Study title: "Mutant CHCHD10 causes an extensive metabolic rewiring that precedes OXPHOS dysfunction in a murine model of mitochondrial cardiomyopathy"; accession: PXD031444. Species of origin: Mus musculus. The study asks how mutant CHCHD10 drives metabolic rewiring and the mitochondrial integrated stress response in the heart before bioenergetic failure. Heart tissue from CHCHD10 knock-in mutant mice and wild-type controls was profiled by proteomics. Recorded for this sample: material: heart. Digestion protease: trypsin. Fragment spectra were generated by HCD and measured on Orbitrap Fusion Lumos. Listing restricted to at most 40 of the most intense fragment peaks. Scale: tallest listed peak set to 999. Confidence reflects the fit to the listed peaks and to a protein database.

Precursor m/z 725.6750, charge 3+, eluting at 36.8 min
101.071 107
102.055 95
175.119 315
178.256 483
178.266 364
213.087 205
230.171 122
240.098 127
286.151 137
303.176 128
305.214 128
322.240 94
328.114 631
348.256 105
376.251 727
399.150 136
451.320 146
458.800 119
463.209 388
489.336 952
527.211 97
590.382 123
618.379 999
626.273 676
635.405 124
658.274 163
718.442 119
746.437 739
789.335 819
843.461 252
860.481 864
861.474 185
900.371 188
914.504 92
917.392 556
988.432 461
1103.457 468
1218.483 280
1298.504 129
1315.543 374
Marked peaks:
* 175.12 = y1 +R
* 303.18 = y2 +Q
* 463.21 = y3 +C(+57.02)
* 626.27 = y4 +Y
* 789.34 = y5 +Y
* 917.39 = y6 +Q
* 988.43 = y7 +A
* 1103.46 = y8 +D
* 1218.48 = y9 +D
* 1315.54 = y10 +P
* 658.27 = y10++
* 376.25 = b1 +(+304.21)-A
* 489.34 = b2 +L
* 618.38 = b3 +E
* 746.44 = b4 +Q
* 860.48 = b5 +N
* 286.15 = y2-NH3
* 1298.50 = y10-NH3
* 843.46 = b5-NH3
* 348.26 = a1
* 590.38 = a3
* 718.44 = a4
* 213.09 = internal PD
* 328.11 = internal PDD
* 399.15 = internal PDDA
* 527.21 = internal PDDAQ
* 101.07 = immonium Q
* 102.06 = immonium E
* 305.21 = tag ion
Possible sequences:
1. (+304.21)-ALEQNPDDAQYYC(+57.02)QR (prob. 99%)
Modified residues: a TMTpro tag on the N-terminus and carbamidomethylation on C13; Precursor error: +0.4 ppm; Explained intensity: 85%; Bond coverage: 14 of 14; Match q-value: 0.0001; Source protein: Protein SGT1 homolog (Sugt1, Q9CX34); Position in protein: 37-51; Residues the ladder does not order: none